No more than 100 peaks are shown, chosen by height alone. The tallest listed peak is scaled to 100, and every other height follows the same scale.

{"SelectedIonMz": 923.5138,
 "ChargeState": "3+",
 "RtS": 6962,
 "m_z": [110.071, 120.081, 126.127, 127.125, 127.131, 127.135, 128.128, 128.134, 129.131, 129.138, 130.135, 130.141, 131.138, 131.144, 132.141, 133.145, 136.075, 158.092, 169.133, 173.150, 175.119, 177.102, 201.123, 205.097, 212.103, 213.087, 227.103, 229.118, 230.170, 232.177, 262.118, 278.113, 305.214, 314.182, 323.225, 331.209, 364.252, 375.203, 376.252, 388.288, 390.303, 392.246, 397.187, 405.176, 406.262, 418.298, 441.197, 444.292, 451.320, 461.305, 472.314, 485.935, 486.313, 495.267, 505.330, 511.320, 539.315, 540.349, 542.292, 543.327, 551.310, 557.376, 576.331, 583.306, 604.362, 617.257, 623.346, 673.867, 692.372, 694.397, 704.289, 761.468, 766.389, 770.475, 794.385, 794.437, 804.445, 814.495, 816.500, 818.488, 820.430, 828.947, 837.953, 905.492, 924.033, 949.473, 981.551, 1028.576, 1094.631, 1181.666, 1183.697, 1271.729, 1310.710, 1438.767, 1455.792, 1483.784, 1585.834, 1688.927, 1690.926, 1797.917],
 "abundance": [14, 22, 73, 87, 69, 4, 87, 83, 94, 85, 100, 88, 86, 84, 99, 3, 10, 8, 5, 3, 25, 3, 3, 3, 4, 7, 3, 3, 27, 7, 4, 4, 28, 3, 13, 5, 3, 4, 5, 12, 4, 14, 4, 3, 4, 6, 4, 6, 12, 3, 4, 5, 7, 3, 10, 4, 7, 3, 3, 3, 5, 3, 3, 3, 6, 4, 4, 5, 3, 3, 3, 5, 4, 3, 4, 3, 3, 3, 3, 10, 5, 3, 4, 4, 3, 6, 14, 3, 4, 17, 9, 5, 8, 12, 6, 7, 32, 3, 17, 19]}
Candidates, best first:
1. [TMTpro]-SFK[TMTpro]PDFGAESIYGGFLLGVR [very strong]
Modifications: a TMTpro tag on the N-terminus and a TMTpro tag on K3
Chemical formula: C118[13C]14H200N26[15N]4O34
Calculated mass: 2767.5194 Da
Precursor error: +0.0 ppm
Explained intensity: 83%
Bonds covered: 16 of 19
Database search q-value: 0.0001
Protein: Coatomer subunit beta' (Copb2, O55029)
Neutral mass: 2767.520 Da
Residues the ladder does not order: P4-D5, G14-F15, G18-V19
Fragment assignments: imm F (120.08); tag reporter (126.13); tag reporter (127.13); tag reporter (127.13); tag reporter (127.14); tag reporter (128.13); tag reporter (128.13); tag reporter (129.13); tag reporter (129.14); tag reporter (130.14); tag reporter (130.14); tag reporter (131.14); tag reporter (131.14); tag reporter (132.14); tag reporter (133.15); imm Y (136.08); y(1)-NH3 (158.09); y(1) (175.12); internal-FG-CO (177.10); internal-SI (201.12); internal-FG (205.10); internal-PD (213.09); internal-GGF (262.12); internal-YGG (278.11); intact tag (305.21); y(3)-NH3 (314.18); y(3) (331.21); a(1) (364.25); internal-GGFL (375.20); b(1) (392.25); internal-FGAE (405.18); y(4) (444.29); b(3)++ (486.31); a(2) (511.32); b(2) (539.32); y(5)-NH3 (540.35); y(5) (557.38); internal-PDFGAE (617.26); b(7)++ (694.40); y(7) (761.47); b(9)++ (794.44); y(8) (818.49); b(10)-H2O++ (828.95); b(10)++ (837.95); y(9) (981.55); y(10) (1094.63); y(11) (1181.67); b(5) (1183.70); y(12) (1310.71); y(14) (1438.77); y(15) (1585.83); y(17) (1797.92)

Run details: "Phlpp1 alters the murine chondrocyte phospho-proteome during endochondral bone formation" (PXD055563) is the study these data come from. The sample was taken from Mus musculus. Conditions of this sample: material: chondrocytes; extract: total protein (unenriched); fraction: 08. The enzyme used for digestion was trypsin. The peptides were measured on Orbitrap Fusion Lumos.